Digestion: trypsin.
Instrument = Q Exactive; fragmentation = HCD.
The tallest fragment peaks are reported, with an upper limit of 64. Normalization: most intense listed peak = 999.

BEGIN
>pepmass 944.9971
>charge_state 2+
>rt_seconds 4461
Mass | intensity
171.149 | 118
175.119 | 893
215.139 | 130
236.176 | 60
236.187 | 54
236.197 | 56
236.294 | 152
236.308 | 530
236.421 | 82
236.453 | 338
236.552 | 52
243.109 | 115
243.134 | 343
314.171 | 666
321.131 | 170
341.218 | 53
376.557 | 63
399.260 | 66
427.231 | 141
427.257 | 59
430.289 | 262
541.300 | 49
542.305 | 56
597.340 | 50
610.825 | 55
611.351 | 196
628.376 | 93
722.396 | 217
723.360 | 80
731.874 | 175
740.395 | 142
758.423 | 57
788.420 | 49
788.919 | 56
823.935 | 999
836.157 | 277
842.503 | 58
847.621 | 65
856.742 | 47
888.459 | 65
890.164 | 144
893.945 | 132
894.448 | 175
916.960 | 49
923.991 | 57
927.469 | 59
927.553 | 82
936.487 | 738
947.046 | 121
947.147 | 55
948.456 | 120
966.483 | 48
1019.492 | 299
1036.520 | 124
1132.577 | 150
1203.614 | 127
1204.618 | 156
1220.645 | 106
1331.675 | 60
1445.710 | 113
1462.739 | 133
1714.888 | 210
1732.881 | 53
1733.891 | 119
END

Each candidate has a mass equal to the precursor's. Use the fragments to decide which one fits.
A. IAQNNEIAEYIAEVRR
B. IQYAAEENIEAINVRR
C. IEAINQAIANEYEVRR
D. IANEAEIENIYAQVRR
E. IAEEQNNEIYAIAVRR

C, IEAINQAIANEYEVRR. Number of matched b and y ions: 8 for A, 4 for B, 17 for C, 4 for D and 6 for E.

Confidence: 99%
Peaks accounted for: 175.119 y(1), 430.289 y(3), 722.396 y(5), 1036.520 y(8), 1220.645 y(10), 610.825 y(10)^2, 1462.739 y(12), 731.874 y(12)^2, 788.420 y(13)^2, 823.935 y(14)^2, 888.459 y(15)^2, 243.134 b(2), 314.171 b(3), 427.257 b(4), 541.300 b(5), 740.395 b(7), 1714.888 b(15), 542.305 y(4)-NH3, 948.456 y(7)-NH3, 1019.492 y(8)-NH3, 1132.577 y(9)-NH3, 1203.614 y(10)-NH3, 1331.675 y(11)-NH3, 1445.710 y(12)-NH3, 215.139 a(2), 399.260 a(4), 936.487 precursor-NH3^2, 243.109 int(NQ), 427.231 int(AINQ), 788.919 y(13)^2 isotope, 1204.618 y(10)-NH3 isotope